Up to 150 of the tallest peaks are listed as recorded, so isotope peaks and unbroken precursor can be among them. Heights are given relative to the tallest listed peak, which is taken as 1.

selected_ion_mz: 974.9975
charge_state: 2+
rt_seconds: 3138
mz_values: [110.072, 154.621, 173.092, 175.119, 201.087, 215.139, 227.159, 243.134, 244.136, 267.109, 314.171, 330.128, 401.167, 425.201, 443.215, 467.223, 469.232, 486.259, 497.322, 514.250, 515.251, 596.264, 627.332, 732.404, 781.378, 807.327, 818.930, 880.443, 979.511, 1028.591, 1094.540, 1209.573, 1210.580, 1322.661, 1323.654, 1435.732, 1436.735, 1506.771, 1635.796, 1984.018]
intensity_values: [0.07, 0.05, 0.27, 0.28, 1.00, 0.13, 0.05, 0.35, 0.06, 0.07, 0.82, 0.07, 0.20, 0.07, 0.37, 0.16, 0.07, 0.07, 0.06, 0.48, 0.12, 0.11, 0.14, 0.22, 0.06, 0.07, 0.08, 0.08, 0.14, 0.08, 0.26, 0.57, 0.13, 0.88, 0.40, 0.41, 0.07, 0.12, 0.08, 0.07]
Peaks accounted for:
mz,ion
175.12,y1
1322.66,y11
1435.73,y12
1506.77,y13
1635.80,y14
314.17,b3
443.22,b4
514.25,b5
627.33,b6
425.20,b4-H2O
486.26,a5
173.09,int EA-CO
201.09,int EA
215.14,int IE-CO
243.13,int IE
330.13,int EEA
110.07,Imm-H
244.14,int IE isotope
515.25,b5 isotope
1323.65,y11 isotope
1436.74,y12 isotope
Best hit: AIEEAIAENGFEIIHHR
Estimated probability: 0.90
Modifications: none
Molecular formula: C86H133N25O27
Error: +0.1 ppm
Bonds covered: 5 of 16
Protein: tRNA (guanine(6)-N2)-methyltransferase (trm14, Q8U248)
Residues: 334-350
Residues the ladder does not order: A1-E3, A7-H16

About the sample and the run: The sample was taken from Pyrococcus furiosus. Recorded for this sample: material: His-tag affinity eluate from cell lysate; genotype: His-tagged rpoD (RNA polymerase subunit D); treatment: pulldown bait: His-tagged RNA polymerase; time: 12 hours growth; medium: half-strength SME with yeast extract, peptone, pyruvate; setting: 95 °C, anaerobic. Protein cleavage by trypsin. Spectrometer: Q Exactive HF.